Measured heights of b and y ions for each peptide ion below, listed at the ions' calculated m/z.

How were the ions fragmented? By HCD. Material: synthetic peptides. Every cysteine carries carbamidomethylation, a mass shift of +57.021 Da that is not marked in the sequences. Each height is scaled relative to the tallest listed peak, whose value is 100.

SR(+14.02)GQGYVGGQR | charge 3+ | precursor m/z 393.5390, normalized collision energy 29
```text
m/z=158.092 relInt=2 id=b3²⁺
m/z=175.119 relInt=9 id=y1
m/z=209.114 relInt=2 id=y4²⁺
m/z=250.632 relInt=1 id=b5²⁺
m/z=258.648 relInt=3 id=y5²⁺
m/z=303.178 relInt=3 id=y2
m/z=332.164 relInt=1 id=b6²⁺
m/z=360.199 relInt=9 id=y3
m/z=417.220 relInt=100 id=y4
m/z=443.236 relInt=5 id=b4
m/z=500.258 relInt=30 id=b5
m/z=516.289 relInt=40 id=y5
m/z=663.321 relInt=46 id=b6
m/z=679.352 relInt=1 id=y6
m/z=736.374 relInt=1 id=y7
```

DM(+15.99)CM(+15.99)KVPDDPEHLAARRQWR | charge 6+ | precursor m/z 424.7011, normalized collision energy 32
```text
m/z=175.119 relInt=10 id=y1
m/z=263.070 relInt=4 id=b2
m/z=349.619 relInt=2 id=b5²⁺
m/z=352.877 relInt=7 id=y8³⁺
m/z=398.564 relInt=47 id=y9³⁺
m/z=423.100 relInt=3 id=b3
m/z=436.752 relInt=2 id=y6²⁺
m/z=441.578 relInt=22 id=y10³⁺
m/z=472.270 relInt=9 id=y7²⁺
m/z=473.929 relInt=100 id=y11³⁺
m/z=489.257 relInt=2 id=y3
m/z=512.271 relInt=14 id=y12³⁺
m/z=528.812 relInt=11 id=y8²⁺
m/z=550.613 relInt=26 id=y13³⁺
m/z=570.136 relInt=2 id=b4
m/z=582.964 relInt=7 id=y14³⁺
m/z=597.342 relInt=9 id=y9²⁺
m/z=661.863 relInt=4 id=y10²⁺
m/z=710.389 relInt=7 id=y11²⁺
m/z=797.299 relInt=2 id=b6
```

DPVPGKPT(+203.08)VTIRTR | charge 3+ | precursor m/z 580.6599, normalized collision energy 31
```text
m/z=213.087 relInt=12 id=b2
m/z=312.155 relInt=8 id=b3
m/z=573.828 relInt=12 id=y8²⁺
m/z=637.875 relInt=1 id=y9²⁺
m/z=666.386 relInt=6 id=y10²⁺
m/z=714.912 relInt=100 id=y11²⁺
m/z=764.446 relInt=4 id=y12²⁺
m/z=1146.648 relInt=1 id=y8
```

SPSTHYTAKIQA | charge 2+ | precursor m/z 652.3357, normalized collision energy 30
```text
m/z=185.092 relInt=40 id=b2
m/z=218.114 relInt=100 id=y2
m/z=331.198 relInt=27 id=y3
m/z=459.293 relInt=33 id=y4
m/z=466.253 relInt=33 id=y8²⁺
m/z=510.231 relInt=40 id=b5
m/z=516.777 relInt=27 id=y9²⁺
m/z=543.783 relInt=53 id=b10²⁺
m/z=560.293 relInt=27 id=y10²⁺
m/z=607.812 relInt=87 id=b11²⁺
m/z=608.820 relInt=33 id=y11²⁺
m/z=631.377 relInt=40 id=y6
m/z=673.294 relInt=33 id=b6
m/z=774.342 relInt=20 id=b7
m/z=794.441 relInt=40 id=y7
m/z=845.379 relInt=53 id=b8
m/z=931.500 relInt=27 id=y8
m/z=973.474 relInt=60 id=b9
m/z=1032.547 relInt=27 id=y9
m/z=1086.558 relInt=47 id=b10
```

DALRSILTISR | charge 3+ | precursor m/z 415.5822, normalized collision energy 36
```text
m/z=175.119 relInt=36 id=y1
m/z=187.071 relInt=10 id=b2
m/z=262.151 relInt=42 id=y2
m/z=300.155 relInt=2 id=b3
m/z=375.235 relInt=42 id=y3
m/z=456.257 relInt=27 id=b4
m/z=473.296 relInt=4 id=y8²⁺
m/z=476.283 relInt=100 id=y4
m/z=529.838 relInt=20 id=y9²⁺
m/z=543.289 relInt=50 id=b5
m/z=565.356 relInt=1 id=y10²⁺
m/z=589.367 relInt=31 id=y5
m/z=656.373 relInt=36 id=b6
m/z=702.451 relInt=1 id=y6
m/z=769.457 relInt=8 id=b7
m/z=789.483 relInt=7 id=y7
```

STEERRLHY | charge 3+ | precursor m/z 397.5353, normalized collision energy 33
```text
m/z=182.081 relInt=39 id=y1
m/z=189.087 relInt=8 id=b2
m/z=319.140 relInt=15 id=y2
m/z=372.717 relInt=22 id=y5²⁺
m/z=380.191 relInt=22 id=b6²⁺
m/z=432.224 relInt=5 id=y3
m/z=436.733 relInt=10 id=b7²⁺
m/z=437.238 relInt=34 id=y6²⁺
m/z=501.759 relInt=68 id=y7²⁺
m/z=505.262 relInt=22 id=b8²⁺
m/z=552.283 relInt=100 id=y8²⁺
m/z=588.325 relInt=4 id=y4
m/z=872.458 relInt=10 id=b7
```

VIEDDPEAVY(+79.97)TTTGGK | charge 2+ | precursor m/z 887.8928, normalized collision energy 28
```text
m/z=204.134 relInt=2 id=y2
m/z=213.160 relInt=41 id=b2
m/z=261.156 relInt=9 id=y3
m/z=342.202 relInt=10 id=b3
m/z=362.203 relInt=6 id=y4
m/z=457.229 relInt=5 id=b4
m/z=463.251 relInt=5 id=y5
m/z=564.299 relInt=12 id=y6
m/z=572.256 relInt=19 id=b5
m/z=602.268 relInt=44 id=y11²⁺
m/z=659.782 relInt=4 id=y12²⁺
m/z=781.817 relInt=2 id=y14²⁺
m/z=798.352 relInt=2 id=b7
m/z=807.328 relInt=44 id=y7
m/z=838.359 relInt=2 id=y15²⁺
m/z=869.389 relInt=8 id=b8
m/z=906.397 relInt=28 id=y8
m/z=968.457 relInt=2 id=b9
m/z=977.434 relInt=34 id=y9
m/z=1106.477 relInt=9 id=y10
m/z=1203.529 relInt=100 id=y11
m/z=1318.556 relInt=18 id=y12
m/z=1433.583 relInt=23 id=y13
m/z=1562.626 relInt=13 id=y14
```

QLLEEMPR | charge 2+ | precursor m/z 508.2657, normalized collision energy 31
```text
m/z=175.119 relInt=13 id=y1
m/z=242.150 relInt=15 id=b2
m/z=272.172 relInt=34 id=y2
m/z=355.234 relInt=6 id=b3
m/z=387.694 relInt=3 id=y6²⁺
m/z=403.212 relInt=30 id=y3
m/z=532.255 relInt=60 id=y4
m/z=661.297 relInt=81 id=y5
m/z=774.381 relInt=100 id=y6
m/z=887.466 relInt=9 id=y7
```